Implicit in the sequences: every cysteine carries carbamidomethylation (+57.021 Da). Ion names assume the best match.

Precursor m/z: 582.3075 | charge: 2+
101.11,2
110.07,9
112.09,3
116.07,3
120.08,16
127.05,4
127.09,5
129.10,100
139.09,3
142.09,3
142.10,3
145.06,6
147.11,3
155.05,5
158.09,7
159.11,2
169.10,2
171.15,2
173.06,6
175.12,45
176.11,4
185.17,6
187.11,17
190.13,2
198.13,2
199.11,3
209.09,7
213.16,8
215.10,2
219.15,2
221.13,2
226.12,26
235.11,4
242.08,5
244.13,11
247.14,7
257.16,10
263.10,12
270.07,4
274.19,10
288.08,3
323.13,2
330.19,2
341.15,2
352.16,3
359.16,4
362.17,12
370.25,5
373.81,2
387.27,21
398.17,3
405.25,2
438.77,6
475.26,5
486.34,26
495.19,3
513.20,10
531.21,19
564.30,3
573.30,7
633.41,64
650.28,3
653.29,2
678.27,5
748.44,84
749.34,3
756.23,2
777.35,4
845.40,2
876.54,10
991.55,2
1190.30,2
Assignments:
101.11  Imm-K
112.09  Imm-R-17
120.08  Imm-F
145.06  a2
155.05  b2-18
158.09  y1-17
173.06  b2
175.12  y1
185.17  internal VI-28
213.16  internal VI
219.15  internal FV-28
235.11  internal DF-28
244.13  internal DK
247.14  internal FV
257.16  y2-17
263.10  internal DF
270.07  b3-18
274.19  y2
288.08  b3
359.16  internal DKD
362.17  internal DFV
370.25  y3-17
387.27  y3
398.17  b4-18
438.77  y7^2+
475.26  internal DFVI
486.34  y4
513.20  b5-18
531.21  b5
573.30  precursor-18^2+
633.41  y5
650.28  a6
678.27  b6
748.44  y6
777.35  b7
876.54  y7
991.55  y8
Assignment: [Formyl]-GSDKDFVIVR (90%)
Formula: C51H82N14O17 | Mass error: +1.9 ppm | Bonds covered: 8 of 9 | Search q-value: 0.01 | From protein: S-phase kinase-associated protein 2 (SKP2, Q13309) | Position in protein: 74-83 | Neutral mass: 1162.600 Da

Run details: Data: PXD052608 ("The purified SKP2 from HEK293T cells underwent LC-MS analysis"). Source species: Homo sapiens. Sample conditions: strain: HEK293T; material: cell lysate immunoprecipitate; treatment: anti-Flag pull-down (Flag-SKP2 bait); time: 48 h post transfection. Proteins were cut into peptides with trypsin. Peptides were fragmented with HCD.